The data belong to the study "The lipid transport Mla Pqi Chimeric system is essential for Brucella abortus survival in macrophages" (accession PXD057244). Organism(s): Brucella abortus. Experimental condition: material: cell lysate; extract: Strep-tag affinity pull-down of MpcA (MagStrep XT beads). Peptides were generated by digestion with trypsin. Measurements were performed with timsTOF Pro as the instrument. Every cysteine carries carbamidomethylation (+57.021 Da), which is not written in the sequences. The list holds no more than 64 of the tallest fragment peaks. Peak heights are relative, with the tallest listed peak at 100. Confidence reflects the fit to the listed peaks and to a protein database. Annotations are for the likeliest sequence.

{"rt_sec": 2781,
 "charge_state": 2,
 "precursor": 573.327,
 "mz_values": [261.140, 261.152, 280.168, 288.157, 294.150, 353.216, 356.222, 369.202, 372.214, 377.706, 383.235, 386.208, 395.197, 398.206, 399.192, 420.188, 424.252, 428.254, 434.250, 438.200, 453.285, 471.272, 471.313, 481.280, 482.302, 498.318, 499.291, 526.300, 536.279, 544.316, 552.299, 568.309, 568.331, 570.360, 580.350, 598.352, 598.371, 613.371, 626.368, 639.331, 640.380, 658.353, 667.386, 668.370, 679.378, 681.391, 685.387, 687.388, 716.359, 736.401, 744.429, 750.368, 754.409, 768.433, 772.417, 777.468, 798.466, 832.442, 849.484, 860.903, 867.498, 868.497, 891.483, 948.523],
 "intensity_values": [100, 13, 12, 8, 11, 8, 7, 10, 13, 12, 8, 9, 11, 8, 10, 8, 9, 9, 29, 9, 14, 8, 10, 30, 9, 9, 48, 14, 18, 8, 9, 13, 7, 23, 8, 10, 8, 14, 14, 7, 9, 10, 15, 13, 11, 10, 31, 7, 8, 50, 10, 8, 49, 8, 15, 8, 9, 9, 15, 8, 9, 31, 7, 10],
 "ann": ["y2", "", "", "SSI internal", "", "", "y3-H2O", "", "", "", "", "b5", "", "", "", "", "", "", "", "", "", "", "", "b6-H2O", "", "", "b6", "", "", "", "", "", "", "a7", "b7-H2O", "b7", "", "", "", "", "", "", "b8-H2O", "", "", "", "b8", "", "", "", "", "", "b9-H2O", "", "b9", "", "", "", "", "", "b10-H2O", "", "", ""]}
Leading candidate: TVGAGIVSSIIE
Confidence in the match: 99%
Other candidates: none
Formula: C50H88N12O18
Intensity explained: 38%
Backbone bonds with an ion: 6 of 11
Protein match: Elongation factor Tu (tuf1, Q2YM08)
Residues: 380-391
Precursor neutral mass: 1144.639 Da
Residues whose order the peaks leave open: T1-G5, I11-E12